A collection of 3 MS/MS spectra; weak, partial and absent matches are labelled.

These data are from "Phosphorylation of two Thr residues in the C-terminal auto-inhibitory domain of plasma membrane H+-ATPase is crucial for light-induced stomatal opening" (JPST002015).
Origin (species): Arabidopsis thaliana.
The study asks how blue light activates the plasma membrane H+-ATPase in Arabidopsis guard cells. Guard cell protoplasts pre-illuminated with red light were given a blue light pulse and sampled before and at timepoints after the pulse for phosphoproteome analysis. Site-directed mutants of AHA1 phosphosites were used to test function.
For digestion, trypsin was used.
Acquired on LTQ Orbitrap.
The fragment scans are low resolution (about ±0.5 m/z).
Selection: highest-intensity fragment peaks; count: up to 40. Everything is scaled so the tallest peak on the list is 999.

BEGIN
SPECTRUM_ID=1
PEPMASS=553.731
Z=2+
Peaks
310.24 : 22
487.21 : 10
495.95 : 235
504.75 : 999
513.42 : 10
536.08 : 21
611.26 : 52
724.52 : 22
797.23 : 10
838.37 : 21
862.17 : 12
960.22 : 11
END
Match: S(+79.97)TNLDWYK [80%] or ST(+79.97)NLDWYK [20%]
Matched peaks (best match): y2 (310.24), b4 or y3 (495.95), precursor-H3PO4^2 (504.75), y5 (724.52), b6 (797.23), y6 (838.37), b7-H3PO4 (862.17), b7 (960.22)

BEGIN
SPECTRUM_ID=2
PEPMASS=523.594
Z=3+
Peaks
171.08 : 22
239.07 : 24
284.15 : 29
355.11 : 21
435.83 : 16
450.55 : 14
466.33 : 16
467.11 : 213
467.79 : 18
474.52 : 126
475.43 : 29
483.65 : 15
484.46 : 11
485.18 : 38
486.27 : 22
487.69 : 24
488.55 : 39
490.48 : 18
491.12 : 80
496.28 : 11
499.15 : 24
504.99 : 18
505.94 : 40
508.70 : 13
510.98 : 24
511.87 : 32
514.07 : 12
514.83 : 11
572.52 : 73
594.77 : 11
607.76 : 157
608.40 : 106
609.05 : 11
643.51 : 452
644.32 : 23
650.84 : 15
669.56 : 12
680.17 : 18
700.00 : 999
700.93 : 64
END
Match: GILAADES(+79.97)TGTIGKR [45%] or GILAADESTGT(+79.97)IGKR [25%] or GILAADEST(+79.97)GTIGKR [20%]
Matched peaks (best match): b2 (171.08), b3 (284.15), b4 (355.11), y13^3 (467.11), y10^2 (572.52), y11^2 (607.76), y12^2 (643.51), y13^2 (700.00)

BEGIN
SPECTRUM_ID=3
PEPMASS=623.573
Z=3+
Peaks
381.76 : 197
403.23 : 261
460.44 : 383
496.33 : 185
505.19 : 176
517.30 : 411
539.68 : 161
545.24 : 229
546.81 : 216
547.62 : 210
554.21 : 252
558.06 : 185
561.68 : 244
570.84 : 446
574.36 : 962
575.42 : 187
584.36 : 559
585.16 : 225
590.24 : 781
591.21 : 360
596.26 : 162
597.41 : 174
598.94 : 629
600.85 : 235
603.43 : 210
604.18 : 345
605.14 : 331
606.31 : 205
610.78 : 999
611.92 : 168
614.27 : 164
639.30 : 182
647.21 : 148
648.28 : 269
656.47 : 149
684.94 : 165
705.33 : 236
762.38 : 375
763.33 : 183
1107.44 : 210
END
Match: SRS(+79.97)YGDMTEMGGGGGGGGR [35%] or S(+79.97)RSYGDMTEMGGGGGGGGR [35%] or SRSYGDMT(+79.97)EMGGGGGGGGR [20%]
Matched peaks (best match): y10^2 (381.76), y5 (403.23), y6 (460.44), b9-H3PO4^2 (505.19), y7 (517.30), b9-H2O^2 (545.24), b9^2 (554.21), b10-H3PO4^2 (570.84), y8 (574.36), y8 iso1 (575.42), b10-H2O^2 or y14-H2O^2 (610.78), b5-NH3 (614.27), b11-H2O^2 or y15-H2O^2 (639.30), b13-H3PO4^2 (656.47), b14-H3PO4^2 (684.94), b13^2 (705.33), y10 or b15^2 (762.38), b9 (1107.44)